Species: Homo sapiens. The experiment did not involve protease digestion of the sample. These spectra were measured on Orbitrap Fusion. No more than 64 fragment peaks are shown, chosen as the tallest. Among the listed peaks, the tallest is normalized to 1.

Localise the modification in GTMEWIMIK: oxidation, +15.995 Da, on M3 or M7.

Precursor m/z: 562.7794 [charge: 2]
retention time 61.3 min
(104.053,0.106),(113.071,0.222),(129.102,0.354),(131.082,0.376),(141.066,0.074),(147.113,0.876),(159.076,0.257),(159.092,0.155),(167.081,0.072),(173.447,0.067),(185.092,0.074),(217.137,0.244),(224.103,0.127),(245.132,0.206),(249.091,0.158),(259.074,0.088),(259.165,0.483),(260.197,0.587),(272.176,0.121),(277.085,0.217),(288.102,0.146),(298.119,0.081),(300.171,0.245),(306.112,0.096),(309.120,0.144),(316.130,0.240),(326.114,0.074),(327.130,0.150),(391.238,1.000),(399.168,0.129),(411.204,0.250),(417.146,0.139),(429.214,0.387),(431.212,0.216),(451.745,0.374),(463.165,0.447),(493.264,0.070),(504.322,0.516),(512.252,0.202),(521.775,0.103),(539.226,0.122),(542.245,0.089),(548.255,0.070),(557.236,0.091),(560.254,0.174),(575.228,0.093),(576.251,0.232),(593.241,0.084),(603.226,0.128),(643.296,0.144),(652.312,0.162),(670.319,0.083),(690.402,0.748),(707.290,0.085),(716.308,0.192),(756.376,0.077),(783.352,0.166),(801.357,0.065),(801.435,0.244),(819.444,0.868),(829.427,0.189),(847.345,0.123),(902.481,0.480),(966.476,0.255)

Checked against y3 at 391.238, y5 at 690.402 and y6 at 819.444: M3 fits, no fit for M7. Localized to M3: GTM[Oxidation]EWIMIK.

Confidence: 99%
Labelled peaks: 147.113 y1, 260.197 y2, 391.238 y3, 504.322 y4, 690.402 y5, 819.444 y6, 966.476 y7, 159.076 b2, 306.112 b3, 129.102 y1-H2O, 801.435 y6-H2O, 902.481 y7-CH4SO, 141.066 b2-H2O, 288.102 b3-H2O, 417.146 b4-H2O, 557.236 b5-CH4SO, 603.226 b5-H2O, 670.319 b6-CH4SO, 716.308 b6-H2O, 801.357 b7-CH4SO, 847.345 b7-H2O, 131.082 a2, 217.137 internal IM-CO, 245.132 internal IM, 249.091 internal TM[Oxidation], 259.074 internal M[Oxidation]E-H2O, 272.176 internal WI-CO, 277.085 internal M[Oxidation]E, 298.119 internal EW-H2O, 300.171 internal WI, 316.130 internal EW, 411.204 internal EWI-H2O, 429.214 internal EWI, 431.212 internal WIM, 463.165 internal M[Oxidation]EW, 560.254 internal EWIM, 576.251 internal M[Oxidation]EWI, 104.053 imm M, 159.092 imm W